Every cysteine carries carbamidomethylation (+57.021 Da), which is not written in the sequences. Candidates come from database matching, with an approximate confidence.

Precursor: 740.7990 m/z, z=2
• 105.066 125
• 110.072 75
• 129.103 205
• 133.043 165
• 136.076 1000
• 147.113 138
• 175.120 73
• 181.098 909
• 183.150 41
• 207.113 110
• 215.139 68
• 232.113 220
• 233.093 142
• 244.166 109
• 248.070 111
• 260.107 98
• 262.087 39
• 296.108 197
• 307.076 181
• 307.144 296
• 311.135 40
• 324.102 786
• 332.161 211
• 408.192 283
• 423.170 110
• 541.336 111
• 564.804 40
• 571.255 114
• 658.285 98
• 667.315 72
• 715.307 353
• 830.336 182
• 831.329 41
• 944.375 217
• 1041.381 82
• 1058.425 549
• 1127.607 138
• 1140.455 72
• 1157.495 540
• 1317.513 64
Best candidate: YCVNNDGSYTCK (almost certain, 99%)
Elemental formula: C60H89N17O23S2; Calculated mass: 1479.5759 Da; Precursor error: +5.1 ppm; Intensity explained: 69%; Bond coverage: 11 of 11; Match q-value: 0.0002; Order not fixed by the main ion series: none
Annotated peaks: 147.113 -> y1 | 307.144 -> y2 | 408.192 -> y3 | 571.255 -> y4 | 658.285 -> y5 | 715.307 -> y6 | 830.336 -> y7 | 944.375 -> y8 | 1058.425 -> y9 | 1157.495 -> y10 | 1317.513 -> y11 | 324.102 -> b2 | 423.170 -> b3 | 129.103 -> y1-H2O | 1041.381 -> y9-NH3 | 1140.455 -> y10-NH3 | 296.108 -> a2 | 232.113 -> int(CV-CO) | 260.107 -> int(CV) | 262.087 -> int(TC) | 133.043 -> imm. C(cam) | 136.076 -> imm. Y

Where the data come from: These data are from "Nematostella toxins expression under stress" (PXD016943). The sample comes from Nematostella vectensis. Experimental condition: material: whole polyps (3 females pooled); strain: North Carolina population; treatment: control (20 °C, normal conditions). Proteins were cut into peptides with trypsin. Acquisition details: instrument Q Exactive, fragmentation HCD.